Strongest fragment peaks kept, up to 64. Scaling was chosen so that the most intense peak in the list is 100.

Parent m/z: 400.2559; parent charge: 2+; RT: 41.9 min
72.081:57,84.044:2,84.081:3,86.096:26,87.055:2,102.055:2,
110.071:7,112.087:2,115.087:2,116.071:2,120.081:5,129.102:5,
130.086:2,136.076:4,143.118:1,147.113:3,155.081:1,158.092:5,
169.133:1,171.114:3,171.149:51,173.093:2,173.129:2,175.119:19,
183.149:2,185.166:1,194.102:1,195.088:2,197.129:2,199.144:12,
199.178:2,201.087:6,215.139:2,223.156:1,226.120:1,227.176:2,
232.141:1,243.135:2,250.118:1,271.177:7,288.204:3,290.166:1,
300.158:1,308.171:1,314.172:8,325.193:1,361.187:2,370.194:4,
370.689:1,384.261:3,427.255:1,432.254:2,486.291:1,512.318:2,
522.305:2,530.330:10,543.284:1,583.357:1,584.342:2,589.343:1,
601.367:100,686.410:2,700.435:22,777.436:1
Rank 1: VVAELLR (confidence 99%)
PTMs: none | Chemical formula: C36H66N10O10 | Theoretical neutral mass: 798.4963 Da | Explained intensity: 83% | Bonds covered: 5 of 6 | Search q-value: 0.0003
Ion assignments: 175.119: y1; 288.204: y2; 530.330: y4; 601.367: y5; 700.435: y6; 199.144: b2; 158.092: y1-NH3; 271.177: y2-NH3; 384.261: y3-NH3; 512.318: y4-H2O; 583.357: y5-H2O; 584.342: y5-NH3; 171.149: a2; 143.118: internal VA-CO; 171.114: internal VA; 173.093: internal AE-CO; 201.087: internal AE; 215.139: internal EL-CO; 227.176: internal LL; 243.135: internal EL; 300.158: internal VAE; 314.172: internal AEL; 427.255: internal AELL; 72.081: Imm-V; 84.044: Imm-E-H2O; 86.096: Imm-L/I; 102.055: Imm-E; 112.087: Imm-R-NH3

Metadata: Species of origin: Toxoplasma gondii ME49. Recorded for this sample: strain: ME49; extract: in-gel tryptic digest. enzyme=trypsin. These spectra were measured on Orbitrap Eclipse.